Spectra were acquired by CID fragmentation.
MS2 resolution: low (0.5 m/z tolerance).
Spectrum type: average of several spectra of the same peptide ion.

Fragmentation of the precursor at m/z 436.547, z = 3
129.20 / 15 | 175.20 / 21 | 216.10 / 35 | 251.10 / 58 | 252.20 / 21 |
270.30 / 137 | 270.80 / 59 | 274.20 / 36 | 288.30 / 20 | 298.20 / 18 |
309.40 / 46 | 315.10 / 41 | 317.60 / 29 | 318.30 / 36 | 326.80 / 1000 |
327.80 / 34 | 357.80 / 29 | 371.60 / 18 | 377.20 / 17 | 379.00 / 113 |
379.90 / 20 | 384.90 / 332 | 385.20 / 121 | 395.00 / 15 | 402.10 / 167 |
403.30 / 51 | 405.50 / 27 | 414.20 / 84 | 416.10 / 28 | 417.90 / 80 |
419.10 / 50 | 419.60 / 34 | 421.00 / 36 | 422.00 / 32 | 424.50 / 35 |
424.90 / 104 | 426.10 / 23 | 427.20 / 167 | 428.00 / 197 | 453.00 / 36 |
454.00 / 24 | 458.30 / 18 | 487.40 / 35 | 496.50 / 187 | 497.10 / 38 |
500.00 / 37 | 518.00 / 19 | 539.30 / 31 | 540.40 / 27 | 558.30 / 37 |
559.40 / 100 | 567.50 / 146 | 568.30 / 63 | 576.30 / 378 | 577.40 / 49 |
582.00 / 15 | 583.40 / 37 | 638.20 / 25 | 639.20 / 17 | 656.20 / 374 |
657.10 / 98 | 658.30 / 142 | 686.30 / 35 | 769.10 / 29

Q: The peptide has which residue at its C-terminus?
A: It is arginine (R).

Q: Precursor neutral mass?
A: The calculation (m/z − 1.00728) × 3 returns 1306.619 Da.

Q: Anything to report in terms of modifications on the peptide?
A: Yes; carbamidomethylation on C3.

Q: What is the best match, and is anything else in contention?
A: GVC[Carbamidomethyl]HSDLHQVR 0.99

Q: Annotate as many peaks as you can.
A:
175.20 → y1+
270.30 → y4++
274.20 → y2+
326.80 → y5++
385.20 → b7++ or y3-NH3+
402.10 → y3+
403.30 → y3+ M+1
428.00 → y7++
496.50 → y8++
539.30 → y4+
567.50 → b10++ or y9-H2O++
576.30 → y9++
656.20 → b6+
657.10 → b6+ M+1